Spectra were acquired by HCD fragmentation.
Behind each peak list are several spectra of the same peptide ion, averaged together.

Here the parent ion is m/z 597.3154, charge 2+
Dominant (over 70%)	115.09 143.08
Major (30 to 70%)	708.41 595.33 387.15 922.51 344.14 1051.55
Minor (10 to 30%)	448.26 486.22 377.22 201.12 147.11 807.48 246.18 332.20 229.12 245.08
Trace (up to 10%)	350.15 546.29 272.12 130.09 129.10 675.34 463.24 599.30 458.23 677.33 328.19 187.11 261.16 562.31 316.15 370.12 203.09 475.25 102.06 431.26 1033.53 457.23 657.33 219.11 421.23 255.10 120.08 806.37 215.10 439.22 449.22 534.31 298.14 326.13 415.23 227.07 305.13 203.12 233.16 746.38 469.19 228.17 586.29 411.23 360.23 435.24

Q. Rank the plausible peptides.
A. (+43.01)-VEDVLFAMVK
Probability: 99%

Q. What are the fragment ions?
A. 102.06: Imm-E, 115.09: a1, 120.08: Imm-F, 129.10: y1-H2O, 130.09: y1-NH3, 143.08: b1, 147.11: y1, 187.11: internal DV-CO, 203.09: internal AM, 215.10: internal DV, 219.11: internal FA, 227.07: internal ED-H2O, 228.17: y2-H2O, 233.16: internal LF-CO, 245.08: internal ED, 246.18: y2, 261.16: internal LF, 272.12: b2, 326.13: internal EDV-H2O, 328.19: internal DVL, 332.20: internal LFA, 344.14: internal EDV, 350.15: internal FAM, 360.23: internal VLF, 377.22: y3, 387.15: b3, 431.26: internal VLFA, 448.26: y4, 449.22: internal FAMV, 457.23: internal EDVL, 458.23: a4, 463.24: internal LFAM, 475.25: internal DVLF, 486.22: b4, 595.33: y5, 599.30: b5, 708.41: y6, 807.48: y7, 922.51: y8, 1033.53: y9-H2O, 1051.55: y9

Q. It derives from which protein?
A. Uncharacterized protein YjbR (yjbR, P0AF50), residues 31 to 40.

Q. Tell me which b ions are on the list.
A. b1, b2, b3, b4 and b5.

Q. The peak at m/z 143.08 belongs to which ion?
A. The peak at m/z 143.08 belongs to b1, i.e. the first residue (V), charge 1+.

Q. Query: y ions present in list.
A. y1, y2, y3, y4, y5, y6, y7, y8 and y9.